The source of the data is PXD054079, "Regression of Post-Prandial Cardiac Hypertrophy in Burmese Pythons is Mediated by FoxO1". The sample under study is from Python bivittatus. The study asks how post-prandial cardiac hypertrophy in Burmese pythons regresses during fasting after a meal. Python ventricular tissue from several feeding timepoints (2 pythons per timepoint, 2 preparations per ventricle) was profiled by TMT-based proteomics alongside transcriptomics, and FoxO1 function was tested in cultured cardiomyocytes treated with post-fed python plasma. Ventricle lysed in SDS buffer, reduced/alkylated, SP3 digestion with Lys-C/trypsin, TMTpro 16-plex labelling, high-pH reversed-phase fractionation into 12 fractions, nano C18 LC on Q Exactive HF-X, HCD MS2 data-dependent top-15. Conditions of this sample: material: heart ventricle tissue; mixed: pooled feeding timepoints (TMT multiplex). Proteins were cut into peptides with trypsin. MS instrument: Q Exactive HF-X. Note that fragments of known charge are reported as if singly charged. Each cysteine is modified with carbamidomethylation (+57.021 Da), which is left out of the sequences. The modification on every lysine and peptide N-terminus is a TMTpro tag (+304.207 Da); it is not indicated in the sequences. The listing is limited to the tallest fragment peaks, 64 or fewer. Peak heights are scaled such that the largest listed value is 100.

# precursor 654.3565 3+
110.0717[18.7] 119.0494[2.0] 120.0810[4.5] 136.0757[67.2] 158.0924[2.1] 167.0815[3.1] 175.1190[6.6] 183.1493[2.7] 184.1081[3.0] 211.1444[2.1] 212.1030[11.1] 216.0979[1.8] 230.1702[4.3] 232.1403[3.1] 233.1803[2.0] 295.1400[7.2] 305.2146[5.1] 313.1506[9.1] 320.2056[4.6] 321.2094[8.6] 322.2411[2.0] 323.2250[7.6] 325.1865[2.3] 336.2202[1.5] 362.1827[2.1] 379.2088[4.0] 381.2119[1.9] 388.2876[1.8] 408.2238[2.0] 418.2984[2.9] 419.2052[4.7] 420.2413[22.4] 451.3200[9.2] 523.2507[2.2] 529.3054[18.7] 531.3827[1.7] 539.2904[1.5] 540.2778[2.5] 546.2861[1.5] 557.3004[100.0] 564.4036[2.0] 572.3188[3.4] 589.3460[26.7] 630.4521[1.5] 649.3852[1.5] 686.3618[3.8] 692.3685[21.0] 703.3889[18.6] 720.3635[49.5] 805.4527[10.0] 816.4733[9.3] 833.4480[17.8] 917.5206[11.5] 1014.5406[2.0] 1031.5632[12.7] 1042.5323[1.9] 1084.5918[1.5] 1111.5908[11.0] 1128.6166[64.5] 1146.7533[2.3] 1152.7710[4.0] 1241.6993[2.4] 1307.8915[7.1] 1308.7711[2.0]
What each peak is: 110.0717 imm(H), 120.0810 imm(F), 136.0757 imm(Y), 158.0924 y1-NH3, 175.1190 y1, 183.1493 internal-IP-CO, 184.1081 internal-PN-CO, 211.1444 internal-IP, 212.1030 internal-PN, 216.0979 internal-NT, 232.1403 y2, 295.1400 internal-PNT-H2O, 305.2146 whole tag, 313.1506 internal-PNT, 325.1865 internal-IPN, 362.1827 y3-NH3, 379.2088 y3, 408.2238 b4-H2O²⁺, 420.2413 b1, 529.3054 a2, 539.2904 b2-H2O, 540.2778 internal-PNTLN, 557.3004 b2, 572.3188 y5-NH3, 589.3460 y5, 686.3618 y6-NH3, 692.3685 a3, 703.3889 y6, 720.3635 b3, 805.4527 a4, 816.4733 y7, 833.4480 b4, 917.5206 y8, 1014.5406 y9-NH3, 1031.5632 y9, 1111.5908 y10-NH3, 1128.6166 y10, 1241.6993 y11
Assignment: DHYIPNTLNPIFGR
Est. probability: 99%
Runners-up: none found
Mods: only the fixed ones | Share of listed intensity explained: 87% | Backbone bonds with an ion: 12 of 13 | Taxon: Python bivittatus | Residues whose order the peaks leave open: P10-I11